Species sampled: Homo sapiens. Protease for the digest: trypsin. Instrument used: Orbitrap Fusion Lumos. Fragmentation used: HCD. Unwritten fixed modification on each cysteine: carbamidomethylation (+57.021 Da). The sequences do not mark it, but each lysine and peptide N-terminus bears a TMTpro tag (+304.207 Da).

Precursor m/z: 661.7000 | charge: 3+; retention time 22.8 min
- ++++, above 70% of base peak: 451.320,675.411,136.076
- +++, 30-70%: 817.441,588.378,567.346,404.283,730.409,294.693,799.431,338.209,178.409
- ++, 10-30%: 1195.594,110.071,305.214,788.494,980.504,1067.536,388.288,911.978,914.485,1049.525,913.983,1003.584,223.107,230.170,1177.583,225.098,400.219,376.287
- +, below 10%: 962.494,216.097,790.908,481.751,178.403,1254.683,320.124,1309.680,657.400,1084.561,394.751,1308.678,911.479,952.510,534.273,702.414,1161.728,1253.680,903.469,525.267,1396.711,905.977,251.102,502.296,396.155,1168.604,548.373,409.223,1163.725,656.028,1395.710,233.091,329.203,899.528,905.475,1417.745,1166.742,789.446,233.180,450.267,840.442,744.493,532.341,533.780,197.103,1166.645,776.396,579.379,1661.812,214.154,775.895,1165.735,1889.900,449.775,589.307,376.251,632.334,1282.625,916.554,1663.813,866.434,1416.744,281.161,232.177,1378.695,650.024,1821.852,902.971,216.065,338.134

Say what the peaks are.
451.32 = y(1) | 675.41 = y(3) | 136.08 = Imm-Y | 817.44 = b(4) | 588.38 = y(2) | 567.35 = b(2) | 404.28 = b(1) | 730.41 = b(3) | 294.69 = y(2)(2+) | 799.43 = b(4)-18 | 338.21 = y(3)(2+) | 1195.59 = b(7) | 110.07 = Imm-H | 305.21 = whole tag | 788.49 = y(4) | 980.50 = b(5) | 1067.54 = b(6) | 1049.53 = b(6)-18 | 1003.58 = y(6) | 223.11 = internal-YS-28 | 1177.58 = b(7)-18 | 225.10 = internal-SH | 376.29 = a(1) | 962.49 = b(5)-18 | 216.10 = internal-SQ | 1254.68 = y(8) M+1 | 320.12 = internal-SYS-18 | 1309.68 = b(8) M+1 | 657.40 = y(3)-18 | 394.75 = y(4)(2+) | 1308.68 = b(8) | 952.51 = a(5) | 702.41 = a(3) | 1253.68 = y(8) | 1396.71 = b(9) M+1 | 251.10 = internal-YS | 502.30 = y(6)(2+) | 656.03 = precursor-17(3+) | 1395.71 = b(9) | 233.09 = internal-YS-18 | 329.20 = y(3)-18(2+) | 899.53 = y(5)-17 | 1417.75 = y(9) M+1 | 789.45 = a(4) | 450.27 = y(5)-17(2+) | 197.10 = internal-SH-28 | 1166.65 = y(7) | 449.78 = y(5)-18(2+) | 916.55 = y(5) | 1416.74 = y(9) | 1378.70 = b(9)-17 | 338.13 = internal-SYS

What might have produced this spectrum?
VYYSYSQISHK
Confidence: near certain

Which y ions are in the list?
y1, y2, y3, y4, y5, y6, y7, y8 and y9.